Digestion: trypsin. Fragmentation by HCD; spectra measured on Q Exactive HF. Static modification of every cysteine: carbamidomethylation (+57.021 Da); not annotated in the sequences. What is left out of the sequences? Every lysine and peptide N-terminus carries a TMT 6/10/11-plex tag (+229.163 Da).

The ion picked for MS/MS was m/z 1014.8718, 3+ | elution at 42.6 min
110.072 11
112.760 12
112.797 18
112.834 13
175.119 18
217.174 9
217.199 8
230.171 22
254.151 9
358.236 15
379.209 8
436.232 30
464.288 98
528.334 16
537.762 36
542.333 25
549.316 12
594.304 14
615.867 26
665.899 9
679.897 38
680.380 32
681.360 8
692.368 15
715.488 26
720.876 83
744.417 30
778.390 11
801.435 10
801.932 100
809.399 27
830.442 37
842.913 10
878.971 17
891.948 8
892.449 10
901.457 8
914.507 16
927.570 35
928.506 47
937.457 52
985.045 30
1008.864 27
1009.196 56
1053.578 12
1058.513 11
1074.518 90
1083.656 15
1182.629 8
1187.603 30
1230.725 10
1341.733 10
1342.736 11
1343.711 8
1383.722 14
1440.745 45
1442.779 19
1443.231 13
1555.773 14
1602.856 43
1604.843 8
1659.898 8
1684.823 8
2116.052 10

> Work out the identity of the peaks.
175.119 y1+
379.209 y3+
436.232 y4+
549.316 y5+
809.399 y7+
937.457 y8+
1074.518 y9+
537.762 y9++
1187.603 y10+
594.304 y10++
1383.722 y12+
692.368 y12++
1440.745 y13+
720.876 y13++
1555.773 y14+
778.390 y14++
1684.823 y15+
842.913 y15++
1058.513 y19++
715.488 b2+
927.570 b4+
464.288 b4++
1083.656 b6+
542.333 b6++
1230.725 b7+
615.867 b7++
679.897 b8++
744.417 b9++
1602.856 b10+
801.932 b10++
830.442 b11++
878.971 b12++
928.506 b13++
985.045 b14++
1053.578 b15++
1008.864 p-H2O+++
1009.196 p-NH3+++
254.151 int GPV
110.072 immonium H
230.171 tag ion

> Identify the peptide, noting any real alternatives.
QKPDGVFQEDGPVIHQEMIGGFR, almost certain, 99%

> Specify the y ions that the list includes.
y1, y3, y4, y5, y7, y8, y9, y10, y12, y13, y14, y15 and y19.

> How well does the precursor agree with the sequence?
theoretical_mz=1014.8672; error=+4.5 ppm.